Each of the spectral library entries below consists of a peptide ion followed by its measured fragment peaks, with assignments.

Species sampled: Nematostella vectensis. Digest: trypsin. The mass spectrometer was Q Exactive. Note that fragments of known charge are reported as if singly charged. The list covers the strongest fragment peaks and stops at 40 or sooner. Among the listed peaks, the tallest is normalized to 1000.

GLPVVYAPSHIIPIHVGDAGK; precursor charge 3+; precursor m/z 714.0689
169.134 | 515 (PV-CO internal) / 173.129 | 113 / 183.077 | 118
185.165 | 173 / 197.129 | 492 (PV internal) / 200.103 | 118
201.123 | 106 / 204.134 | 135 (y_2) / 244.166 | 103
268.166 | 113 (b_3) / 275.171 | 112 (y_3) / 296.197 | 217 (PVV internal)
414.271 | 364 / 683.346 | 135 (y_7) / 764.429 | 119
819.398 | 160 / 851.441 | 394 / 891.467 | 104
893.484 | 850 (y_9) / 926.429 | 232 / 964.523 | 234
966.468 | 218 / 1006.582 | 172 / 1007.572 | 115
1105.554 | 279 / 1119.657 | 128 (y_11) / 1192.581 | 276
1214.557 | 140 / 1440.795 | 700 (y_14) / 1511.840 | 278 (y_15)
1527.679 | 141 / 1668.816 | 199 / 1674.894 | 612 (y_16)
1739.858 | 116 / 1773.960 | 1000 (y_17) / 1826.885 | 226
1873.035 | 215 (y_18) / 1940.929 | 915 / 1970.087 | 706 (y_19)
2028.948 | 572
Conf.: confident, 99%

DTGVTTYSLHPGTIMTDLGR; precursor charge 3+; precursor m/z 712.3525
159.092 | 126 / 175.120 | 90 (y_1) / 179.082 | 135
183.149 | 129 / 189.087 | 125 (a_2) / 199.071 | 170 (b_2-H2O)
211.144 | 73 / 217.082 | 108 (b_2) / 256.093 | 358 (b_3-H2O)
274.103 | 153 (b_3) / 288.135 | 66 / 288.203 | 72
345.176 | 123 (a_4) / 345.224 | 174 (y_3) / 373.171 | 58 (b_4)
548.277 | 59 / 599.307 | 71 (y_11 2+) / 675.343 | 87
692.340 | 74 (y_6) / 694.345 | 99 / 703.339 | 134
739.361 | 129 / 789.393 | 74 / 838.421 | 70
841.422 | 122 / 925.463 | 273 / 942.468 | 159
1060.544 | 1000 (y_10) / 1061.521 | 104 / 1079.527 | 131
1135.600 | 479 / 1179.588 | 58 (y_11-H2O) / 1197.602 | 149 (y_11)
1210.669 | 57 / 1397.717 | 100 (y_13) / 1424.794 | 119
1560.782 | 193 (y_14) / 1661.832 | 246 (y_15) / 1762.877 | 757 (y_16)
1918.968 | 238 (y_18)
Conf.: confident, 99%

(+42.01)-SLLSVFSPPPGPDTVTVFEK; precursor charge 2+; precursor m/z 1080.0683
175.119 | 67 / 225.123 | 104 (b_2-H2O) / 243.133 | 127 (b_2)
356.217 | 198 (b_3) / 387.271 | 33 / 423.221 | 70 (y_3)
425.240 | 467 (b_4-H2O) / 442.266 | 49 / 443.252 | 118 (b_4)
524.314 | 469 / 527.357 | 30 / 542.318 | 97 (b_5)
555.350 | 75 / 626.389 | 80 / 689.389 | 101 (b_6)
725.455 | 200 / 738.926 | 56 / 739.421 | 58
782.477 | 64 / 823.441 | 57 / 838.961 | 58
839.474 | 72 / 895.575 | 134 / 896.490 | 252
1025.533 | 206 / 1096.576 | 400 / 1173.627 | 160
1189.605 | 132 (y_11) / 1209.657 | 171 / 1258.688 | 102
1259.172 | 112 / 1286.663 | 302 (y_12) / 1308.204 | 52
1338.699 | 315 / 1383.712 | 1000 (y_13) / 1451.787 | 145
1470.746 | 92 (y_14) / 1564.884 | 55 / 1617.812 | 54 (y_15)
1764.950 | 109
Conf.: confident, 99%